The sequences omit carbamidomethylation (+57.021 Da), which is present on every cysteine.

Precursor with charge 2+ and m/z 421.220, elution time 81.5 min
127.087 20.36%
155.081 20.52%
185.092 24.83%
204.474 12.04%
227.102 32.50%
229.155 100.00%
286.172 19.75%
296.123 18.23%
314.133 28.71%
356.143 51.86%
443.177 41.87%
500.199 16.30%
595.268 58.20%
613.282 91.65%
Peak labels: 227.102 (b2) | 229.155 (y2) | 356.143 (b3) | 595.268 (b5-H2O) | 613.282 (b5)
ID: EPEEKPL
Chance of being right: 70%
Could also be: something unlisted [30%]
Observed mass: 840.425 Da

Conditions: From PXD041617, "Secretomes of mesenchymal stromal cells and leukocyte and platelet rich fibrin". Biological source: Homo sapiens. The study compares the secreted proteome of human bone marrow mesenchymal stromal cells with that of leukocyte- and platelet-rich fibrin, an established growth-factor therapy, in the context of wound healing and regeneration. Conditioned media from three donors per group were analysed by label-free quantitative proteomics, with an additional pooled sample per group. The sample: material: L-PRF conditioned medium; extract: conditioned medium, 3 kDa ultrafiltration. The protease here was trypsin. Fragmentation was carried out by HCD, with LTQ Orbitrap Elite as the instrument.